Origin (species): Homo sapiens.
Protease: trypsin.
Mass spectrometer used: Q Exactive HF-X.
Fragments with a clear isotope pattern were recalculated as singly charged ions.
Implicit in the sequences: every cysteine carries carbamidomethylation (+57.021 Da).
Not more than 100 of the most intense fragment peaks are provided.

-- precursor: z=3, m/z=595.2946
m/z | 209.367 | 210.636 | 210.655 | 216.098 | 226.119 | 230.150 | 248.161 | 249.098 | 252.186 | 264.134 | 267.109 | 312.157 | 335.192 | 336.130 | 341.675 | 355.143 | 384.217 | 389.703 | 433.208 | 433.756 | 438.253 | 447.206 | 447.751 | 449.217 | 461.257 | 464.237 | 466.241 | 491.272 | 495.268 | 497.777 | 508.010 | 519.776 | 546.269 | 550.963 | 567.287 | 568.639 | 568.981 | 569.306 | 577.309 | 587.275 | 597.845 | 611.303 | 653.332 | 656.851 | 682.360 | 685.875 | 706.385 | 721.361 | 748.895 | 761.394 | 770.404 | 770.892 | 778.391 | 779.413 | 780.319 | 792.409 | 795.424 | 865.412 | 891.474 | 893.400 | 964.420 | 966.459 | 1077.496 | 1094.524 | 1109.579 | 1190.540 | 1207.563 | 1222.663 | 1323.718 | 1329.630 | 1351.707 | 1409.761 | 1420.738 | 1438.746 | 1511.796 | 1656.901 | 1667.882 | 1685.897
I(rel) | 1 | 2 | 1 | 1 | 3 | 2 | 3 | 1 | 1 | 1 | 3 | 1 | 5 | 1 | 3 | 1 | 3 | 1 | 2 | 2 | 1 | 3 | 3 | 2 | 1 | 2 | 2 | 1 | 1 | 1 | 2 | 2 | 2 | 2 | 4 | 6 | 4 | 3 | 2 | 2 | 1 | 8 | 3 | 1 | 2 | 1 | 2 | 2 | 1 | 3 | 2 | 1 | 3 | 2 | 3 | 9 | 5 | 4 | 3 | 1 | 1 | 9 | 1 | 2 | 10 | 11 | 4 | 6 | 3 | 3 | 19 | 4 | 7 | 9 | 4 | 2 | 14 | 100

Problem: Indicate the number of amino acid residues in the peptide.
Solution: Residue count: 17.

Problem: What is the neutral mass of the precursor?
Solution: In daltons, 1782.862, from (m/z − 1.00728) × 3.

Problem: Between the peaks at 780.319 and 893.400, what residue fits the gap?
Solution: The spacing comes out at 113.081. That corresponds to leucine or isoleucine (L/I), residue mass 113.084.

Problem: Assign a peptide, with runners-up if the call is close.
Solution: GRGS[Phospho]RDALVSGALESTK, probability 99%

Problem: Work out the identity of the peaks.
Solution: 248.161 = y2, 335.192 = y3, 464.237 = y4, 577.309 = y5, 792.409 = y8, 891.474 = y9, 355.143 = b6^2+, 780.319 = b7, 893.400 = b8, 447.206 = b8^2+, 1207.563 = b12, 230.150 = y2-H2O, 611.303 = b6-H3PO4, 341.675 = b7-H3PO4^2+, 795.424 = b8-H3PO4, 447.751 = b9-H3PO4^2+, 491.272 = b10-H3PO4^2+, 519.776 = b11-H3PO4^2+, 1109.579 = b12-H3PO4, 1190.540 = b12-NH3, 1222.663 = b13-H3PO4, 1351.707 = b14-H3PO4, 1438.746 = b15-H3PO4, 770.404 = b16-H3PO4^2+, 216.098 = internal SGA

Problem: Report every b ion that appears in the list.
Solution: b6, b7, b8 and b12.

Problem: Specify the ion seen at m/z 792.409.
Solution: m/z: 792.409 | Ion: y8 | Description: the last 8 residues (SGALESTK), charge 1+